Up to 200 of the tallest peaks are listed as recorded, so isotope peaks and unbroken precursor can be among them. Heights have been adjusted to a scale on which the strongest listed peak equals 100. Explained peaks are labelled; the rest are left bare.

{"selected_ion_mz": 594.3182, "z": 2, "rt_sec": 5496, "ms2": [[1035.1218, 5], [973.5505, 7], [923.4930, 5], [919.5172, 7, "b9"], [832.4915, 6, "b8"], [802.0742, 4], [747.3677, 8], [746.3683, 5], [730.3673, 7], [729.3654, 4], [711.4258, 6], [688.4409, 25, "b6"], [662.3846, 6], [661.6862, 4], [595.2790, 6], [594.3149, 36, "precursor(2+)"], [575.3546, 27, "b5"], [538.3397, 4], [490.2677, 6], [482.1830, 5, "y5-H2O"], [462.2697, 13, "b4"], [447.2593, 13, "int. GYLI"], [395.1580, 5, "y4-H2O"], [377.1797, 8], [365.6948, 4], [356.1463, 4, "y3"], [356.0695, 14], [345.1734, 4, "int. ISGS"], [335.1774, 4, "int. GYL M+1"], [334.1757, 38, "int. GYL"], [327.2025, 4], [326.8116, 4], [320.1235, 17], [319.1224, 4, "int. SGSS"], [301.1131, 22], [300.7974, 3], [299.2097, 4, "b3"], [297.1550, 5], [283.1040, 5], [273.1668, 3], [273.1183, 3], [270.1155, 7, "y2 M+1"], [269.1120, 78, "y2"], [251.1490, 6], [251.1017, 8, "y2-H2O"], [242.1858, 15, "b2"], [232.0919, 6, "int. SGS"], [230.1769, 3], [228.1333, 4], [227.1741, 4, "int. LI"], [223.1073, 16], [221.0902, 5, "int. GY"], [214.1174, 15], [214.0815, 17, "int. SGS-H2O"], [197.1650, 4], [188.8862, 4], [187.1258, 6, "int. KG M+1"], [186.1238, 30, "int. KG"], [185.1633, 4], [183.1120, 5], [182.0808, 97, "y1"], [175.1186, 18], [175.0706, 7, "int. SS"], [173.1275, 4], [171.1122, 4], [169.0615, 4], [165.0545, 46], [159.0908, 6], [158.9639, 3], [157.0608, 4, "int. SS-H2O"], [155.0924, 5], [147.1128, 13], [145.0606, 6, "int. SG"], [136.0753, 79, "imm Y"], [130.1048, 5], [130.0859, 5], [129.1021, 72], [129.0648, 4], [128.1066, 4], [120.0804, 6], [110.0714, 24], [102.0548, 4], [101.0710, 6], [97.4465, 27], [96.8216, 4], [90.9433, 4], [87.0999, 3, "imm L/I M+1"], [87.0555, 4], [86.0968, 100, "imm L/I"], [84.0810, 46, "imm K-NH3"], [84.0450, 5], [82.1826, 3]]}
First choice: LKGYLISGSSY - 0.99
Modifications: none | Chemical formula: C55H86N12O17 | Matched intensity: 58% | Bonds covered: 8 of 10 | Organism: Mus musculus | Specificity: one end was not made by the enzyme

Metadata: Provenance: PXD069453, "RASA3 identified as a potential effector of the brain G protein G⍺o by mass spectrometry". Sample: Mus musculus. Experimental condition: material: whole brain lysate immunoprecipitate; treatment: control IgG IP; extract: gel plug in-gel tryptic digest. The proteins were cleaved with trypsin. Spectra from Q Exactive Plus, fragmentation method HCD.